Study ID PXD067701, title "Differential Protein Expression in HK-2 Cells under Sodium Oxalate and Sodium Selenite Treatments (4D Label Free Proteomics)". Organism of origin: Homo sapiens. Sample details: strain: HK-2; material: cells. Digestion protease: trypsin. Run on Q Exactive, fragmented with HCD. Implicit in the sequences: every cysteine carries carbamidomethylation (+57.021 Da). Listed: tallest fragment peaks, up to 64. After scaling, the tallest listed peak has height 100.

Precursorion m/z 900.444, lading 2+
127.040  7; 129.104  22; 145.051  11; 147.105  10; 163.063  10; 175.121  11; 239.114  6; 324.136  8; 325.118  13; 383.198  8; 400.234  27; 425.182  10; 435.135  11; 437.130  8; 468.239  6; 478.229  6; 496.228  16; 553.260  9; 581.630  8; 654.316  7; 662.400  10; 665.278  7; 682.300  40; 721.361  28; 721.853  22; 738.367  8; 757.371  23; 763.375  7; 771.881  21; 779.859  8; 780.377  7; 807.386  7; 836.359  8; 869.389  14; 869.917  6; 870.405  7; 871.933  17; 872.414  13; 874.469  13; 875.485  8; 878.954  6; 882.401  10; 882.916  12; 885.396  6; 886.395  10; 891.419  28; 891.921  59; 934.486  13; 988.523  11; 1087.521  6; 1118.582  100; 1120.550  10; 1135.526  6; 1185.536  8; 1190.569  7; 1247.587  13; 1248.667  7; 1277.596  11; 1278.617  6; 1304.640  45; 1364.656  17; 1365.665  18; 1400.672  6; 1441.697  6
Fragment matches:
1118.582  y10
891.921  precursor-17(2+)
1304.640  y12
682.300  b6
721.361  y13(2+)
891.419  precursor-18(2+)
400.234  y3
771.881  y14(2+)
496.228  b4
934.486  y8
175.121  y1
425.182  int THGE
553.260  b5
324.136  int HGE
383.198  y3-17
738.367  y6
807.386  y15(2+)
763.375  y14-17(2+)
1400.672  b13
468.239  a4
239.114  int TH
478.229  b4-18
1441.697  y13
Call: WATHGEPSPVNSHPQR
Reliability: very high
Not ruled out: n/a
Modifications: none
Calculated monoisotopic mass: 1798.8499 Da
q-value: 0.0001
Residues the ladder does not order: P7-S8, P9-V10, N11-H13, P14-Q15